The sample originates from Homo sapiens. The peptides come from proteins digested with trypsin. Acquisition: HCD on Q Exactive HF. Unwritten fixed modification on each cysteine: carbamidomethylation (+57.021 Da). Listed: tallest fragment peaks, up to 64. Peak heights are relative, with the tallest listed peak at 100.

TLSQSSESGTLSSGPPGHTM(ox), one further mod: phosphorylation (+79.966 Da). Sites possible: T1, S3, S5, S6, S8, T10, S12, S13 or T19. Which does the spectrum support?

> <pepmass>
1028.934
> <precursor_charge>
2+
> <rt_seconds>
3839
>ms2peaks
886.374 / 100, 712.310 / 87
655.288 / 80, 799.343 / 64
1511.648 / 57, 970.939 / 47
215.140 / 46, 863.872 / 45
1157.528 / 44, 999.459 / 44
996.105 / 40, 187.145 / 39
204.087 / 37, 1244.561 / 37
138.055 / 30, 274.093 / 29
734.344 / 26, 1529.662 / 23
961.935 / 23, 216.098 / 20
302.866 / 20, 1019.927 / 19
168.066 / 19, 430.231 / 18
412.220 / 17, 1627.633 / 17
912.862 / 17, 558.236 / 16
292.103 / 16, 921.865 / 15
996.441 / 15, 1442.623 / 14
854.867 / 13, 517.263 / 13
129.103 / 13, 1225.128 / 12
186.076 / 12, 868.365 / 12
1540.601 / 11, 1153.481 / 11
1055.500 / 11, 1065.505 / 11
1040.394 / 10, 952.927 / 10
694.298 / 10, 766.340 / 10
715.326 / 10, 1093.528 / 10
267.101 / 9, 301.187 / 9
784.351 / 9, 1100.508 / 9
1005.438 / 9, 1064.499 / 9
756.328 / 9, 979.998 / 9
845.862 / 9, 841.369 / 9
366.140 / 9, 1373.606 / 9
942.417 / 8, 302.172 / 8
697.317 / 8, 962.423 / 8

The residue carrying it is S6: TLSQSS(ph)ESGTLSSGPPGHTM(ox). Looking at b5 at 517.263 and y15 at 1540.601, the match is with S6, not with S5. S6, not S8, is consistent with y13 at 1244.561 and y14 at 1373.606. b4 at 430.231, b5 at 517.263 and y16 at 1627.633 can be matched with the modification on S6, but not with it on S3.

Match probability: 0.98
What each peak is: {"y9": 886.37, "y7": 712.31, "y6": 655.29, "y8": 799.34, "b2": 215.14, "y12": 1157.53, "y10": 999.46, "a2": 187.15, "y13": 1244.56, "y16-98": 1529.66, "int. SQ": 216.10, "p-18^2+": 1019.93, "b4": 430.23, "b4-18": 412.22, "y16": 1627.63, "y18-18^2+": 912.86, "y5": 558.24, "y18^2+": 921.87, "y15-98": 1442.62, "b5": 517.26, "y9-18": 868.37, "y15": 1540.60, "b11-18": 1153.48, "b10-18": 1040.39, "y7-18": 694.30, "b7-98": 715.33, "y12-64": 1093.53, "y2": 267.10, "y11": 1100.51, "y14": 1373.61, "b3": 302.17}